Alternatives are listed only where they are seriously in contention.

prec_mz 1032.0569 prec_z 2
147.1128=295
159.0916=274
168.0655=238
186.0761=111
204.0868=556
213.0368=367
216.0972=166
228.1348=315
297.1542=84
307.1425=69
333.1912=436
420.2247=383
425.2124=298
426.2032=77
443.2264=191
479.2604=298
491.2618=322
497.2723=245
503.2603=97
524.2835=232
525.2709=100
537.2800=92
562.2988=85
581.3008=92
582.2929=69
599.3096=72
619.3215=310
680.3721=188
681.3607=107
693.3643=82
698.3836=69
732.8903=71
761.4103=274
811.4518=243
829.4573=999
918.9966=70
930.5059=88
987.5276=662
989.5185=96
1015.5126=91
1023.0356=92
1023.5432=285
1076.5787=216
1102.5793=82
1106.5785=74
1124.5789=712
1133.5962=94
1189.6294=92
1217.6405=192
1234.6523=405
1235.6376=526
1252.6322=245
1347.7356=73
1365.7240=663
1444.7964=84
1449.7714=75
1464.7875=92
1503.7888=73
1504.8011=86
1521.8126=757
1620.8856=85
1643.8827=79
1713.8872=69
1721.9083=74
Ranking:
1. GGINTVGVLQHGTPLGAASWK, 0.99
Mods: none
Chemical formula: C92H147N27O27
Monoisotopic mass: 2062.0960 Da
Precursor error: +1.6 ppm
Share of listed intensity explained: 82%
Bonds covered: 17 of 20
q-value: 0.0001
Protein: Uncharacterized protein (DPMN_045246, A0A9D4HZQ6)
Location: 225-245
Organism: Dreissena polymorpha
Precursor neutral mass: 2062.099 Da
Peak assignments: y8 829.46 | y15 1521.81 | y11 1124.58 | y13 1365.72 | y10 987.53 | y12-NH3 1235.64 | y2 333.19 | b13 1234.65 | y3 420.22 | y4 491.26 | b3 228.13 | y6 619.32 | b5-H2O 425.21 | y1 147.11 | precursor-NH3++ 1023.54 | imm W 159.09 | y15++ 761.41 | y12 1252.63 | int. PLGAAS 497.27 | b9 811.45 | b6-H2O 524.28 | b11 1076.58 | b13-NH3 1217.64 | b5 443.23 | b8-H2O 680.37 | int. NT 216.10 | b8-NH3 681.36 | b6-NH3 525.27 | b12 1133.60 | y14 1464.79 | b7-H2O 581.30 | precursor-H2O++ 1023.04 | y9 930.51 | y15-NH3 1504.80 | y16 1620.89 | y5 562.30 | b15 1444.80 | b18 1643.88 | b5-NH3 426.20 | y17 1721.91 | y11-H2O 1106.58 | y15-H2O 1503.79 | y13-H2O 1347.74 | b7 599.31 | y14++ 732.89 | b8 698.38 | b19-NH3 1713.89 | b7-NH3 582.29

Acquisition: The sample was obtained from Dreissena polymorpha. The proteins had been digested by trypsin. Mass spectrometer used: Q Exactive HF.